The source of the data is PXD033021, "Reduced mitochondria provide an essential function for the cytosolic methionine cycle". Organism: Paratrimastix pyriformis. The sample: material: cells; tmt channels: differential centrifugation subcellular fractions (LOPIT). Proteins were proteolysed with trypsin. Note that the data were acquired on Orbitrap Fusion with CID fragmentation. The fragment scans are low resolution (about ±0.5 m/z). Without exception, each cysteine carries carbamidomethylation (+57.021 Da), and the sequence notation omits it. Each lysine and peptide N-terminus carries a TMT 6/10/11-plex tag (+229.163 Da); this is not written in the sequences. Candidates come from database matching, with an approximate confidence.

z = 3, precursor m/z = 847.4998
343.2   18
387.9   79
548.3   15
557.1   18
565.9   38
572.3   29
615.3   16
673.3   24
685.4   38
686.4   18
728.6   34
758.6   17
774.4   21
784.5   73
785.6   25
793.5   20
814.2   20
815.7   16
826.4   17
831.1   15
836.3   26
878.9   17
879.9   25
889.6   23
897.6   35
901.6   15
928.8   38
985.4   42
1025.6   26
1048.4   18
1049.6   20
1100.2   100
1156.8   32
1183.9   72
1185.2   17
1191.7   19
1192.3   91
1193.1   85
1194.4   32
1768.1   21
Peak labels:
774.4  y(4)
387.9  y(4)^2+
889.6  y(5)
565.9  y(7)^2+
758.6  y(10)^2+
878.9  y(12)^2+
928.8  y(13)^2+
985.4  y(14)^2+
343.2  b(1)
572.3  b(3)
685.4  b(4)
784.5  b(5)
897.6  b(6)
1025.6  b(7)
826.4  b(12)^2+
1183.9  b(16)^2+
686.4  b(4) isotope
785.6  b(5) isotope
Sequences that fit:
- LTQLVLQQQEQIDELKR, probability 99%
Modified residues: only the fixed ones; Chemical formula: C106[13C]8H196N28[15N]2O34; Precursor error: +1.4 ppm; Matched intensity: 48%; From protein: Thioredoxin domain-containing protein (PAPYR_4644, A0ABQ8UM47); Measured neutral mass: 2539.478 Da; Residues whose order the peaks leave open: T2-Q3, Q8-E10, Q11-I12, E14-K16